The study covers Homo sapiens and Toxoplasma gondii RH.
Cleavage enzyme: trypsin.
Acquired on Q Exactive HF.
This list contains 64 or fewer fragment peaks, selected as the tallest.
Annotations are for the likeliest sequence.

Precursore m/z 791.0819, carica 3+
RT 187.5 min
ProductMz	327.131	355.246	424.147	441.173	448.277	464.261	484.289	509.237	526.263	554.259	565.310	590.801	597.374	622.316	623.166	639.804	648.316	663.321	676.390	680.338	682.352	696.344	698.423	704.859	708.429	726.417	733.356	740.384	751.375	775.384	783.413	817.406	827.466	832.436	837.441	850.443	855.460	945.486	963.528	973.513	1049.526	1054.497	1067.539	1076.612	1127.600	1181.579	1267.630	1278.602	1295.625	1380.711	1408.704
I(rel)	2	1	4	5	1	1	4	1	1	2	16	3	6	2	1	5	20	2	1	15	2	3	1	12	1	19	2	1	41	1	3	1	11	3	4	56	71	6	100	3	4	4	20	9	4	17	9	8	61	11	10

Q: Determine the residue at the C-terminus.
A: That is arginine (R).

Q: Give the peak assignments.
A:
mz,ion
464.261,y4
565.310,y5
680.338,y6
751.375,y7
850.443,y8
963.528,y9
1076.612,y10
355.246,b3
484.289,b4
597.374,b5
726.417,b6
855.460,b7
1067.539,b9
1181.579,b10
1295.625,b11
648.316,b11^2
1408.704,b12
704.859,b12^2
832.436,y8-H2O
837.441,b7-H2O
1049.526,b9-H2O
1278.602,b11-NH3
639.804,b11-NH3^2
696.344,b12-NH3^2
945.486,b17-H2O^2
698.423,a6
827.466,a7
1267.630,a11
1380.711,a12
327.131,int PDN
441.173,int PDNN
554.259,int PDNNI

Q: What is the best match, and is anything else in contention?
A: RVVELEEPDNNILVADTAAFR
Conf.: confident, 99%
Next best: none

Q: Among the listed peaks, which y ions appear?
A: y4, y5, y6, y7, y8, y9 and y10.

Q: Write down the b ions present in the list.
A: b3, b4, b5, b6, b7, b9, b10, b11 and b12.

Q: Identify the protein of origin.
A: Anonymous antigen-1 (TGVEG_312630, A0A125YHE8, Toxoplasma gondii), residues 673 to 693 (other genes whose proteins hold it: 1).